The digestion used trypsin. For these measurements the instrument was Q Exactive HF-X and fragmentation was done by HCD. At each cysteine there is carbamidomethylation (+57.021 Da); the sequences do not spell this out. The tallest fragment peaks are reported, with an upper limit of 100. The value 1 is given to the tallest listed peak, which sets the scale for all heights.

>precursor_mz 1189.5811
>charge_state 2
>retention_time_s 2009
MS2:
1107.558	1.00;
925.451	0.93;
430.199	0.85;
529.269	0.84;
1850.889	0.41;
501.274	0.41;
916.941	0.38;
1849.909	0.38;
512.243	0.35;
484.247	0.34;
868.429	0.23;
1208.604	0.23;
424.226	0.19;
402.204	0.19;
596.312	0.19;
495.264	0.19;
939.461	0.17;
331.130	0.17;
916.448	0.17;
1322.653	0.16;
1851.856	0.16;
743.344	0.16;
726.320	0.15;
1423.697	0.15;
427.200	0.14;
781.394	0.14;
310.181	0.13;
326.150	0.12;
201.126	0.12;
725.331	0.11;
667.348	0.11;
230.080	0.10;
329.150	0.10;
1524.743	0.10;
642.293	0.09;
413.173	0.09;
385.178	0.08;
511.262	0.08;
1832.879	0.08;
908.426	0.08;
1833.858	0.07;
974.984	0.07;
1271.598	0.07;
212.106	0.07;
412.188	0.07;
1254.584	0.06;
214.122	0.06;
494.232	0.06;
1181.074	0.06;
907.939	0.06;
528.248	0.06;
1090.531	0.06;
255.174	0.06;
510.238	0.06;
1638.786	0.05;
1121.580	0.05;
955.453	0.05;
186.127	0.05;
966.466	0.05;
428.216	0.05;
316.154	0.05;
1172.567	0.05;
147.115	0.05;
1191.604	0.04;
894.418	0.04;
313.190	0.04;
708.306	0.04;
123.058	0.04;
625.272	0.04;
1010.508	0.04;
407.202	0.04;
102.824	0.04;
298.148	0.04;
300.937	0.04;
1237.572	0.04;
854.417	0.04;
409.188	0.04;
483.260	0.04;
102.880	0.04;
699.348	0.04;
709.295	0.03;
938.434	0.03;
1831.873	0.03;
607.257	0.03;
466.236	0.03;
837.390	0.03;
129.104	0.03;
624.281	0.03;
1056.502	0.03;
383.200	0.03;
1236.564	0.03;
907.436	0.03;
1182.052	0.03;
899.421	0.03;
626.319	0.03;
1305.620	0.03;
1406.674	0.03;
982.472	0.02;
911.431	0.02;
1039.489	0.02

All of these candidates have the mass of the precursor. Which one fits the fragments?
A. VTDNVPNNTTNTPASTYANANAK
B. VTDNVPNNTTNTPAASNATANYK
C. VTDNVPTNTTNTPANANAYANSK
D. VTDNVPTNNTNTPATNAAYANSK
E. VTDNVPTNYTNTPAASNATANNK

Option: B; peptide: VTDNVPNNTTNTPAASNATANYK. The b and y ion matches total 20 for A, 27 for B, 8 for C, 17 for D and 9 for E.

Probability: 0.99
Peak annotations:
1107.56	y11
925.45	y18^2
430.20	b4
529.27	b5
501.27	a5
916.94	y18-NH3^2
1849.91	y18
512.24	b5-NH3
868.43	y8
1208.60	y12
424.23	y3
402.20	a4
596.31	y5
495.26	y4
939.46	y9
331.13	int. TDN
916.45	y18-H2O^2
1322.65	y13
1423.70	y14
427.20	int. PNNT
781.39	y7
310.18	y2
326.15	int. PNN
201.13	b2
667.35	y6
230.08	int. DN
329.15	int. DNV
1524.74	y15
642.29	int. PNNTTN
413.17	b4-NH3
511.26	b5-H2O
1832.88	y18-NH3
974.98	y19^2
1271.60	b12
212.11	int. PN
412.19	b4-H2O
1254.58	b12-NH3
214.12	int. NV
1181.07	parent-NH3^2
528.25	int. PNNTT
1090.53	y11-NH3
1638.79	y16
955.45	b9
186.13	int. NV-CO
966.47	y19-NH3^2
316.15	b3
147.12	y1
1010.51	y10
407.20	y3-NH3
298.15	b3-H2O
854.42	b8
938.43	b9-NH3
1831.87	y18-H2O
837.39	b8-NH3
129.10	y1-H2O
1056.50	b10
626.32	b6
1305.62	y13-NH3
1406.67	y14-NH3
1039.49	b10-NH3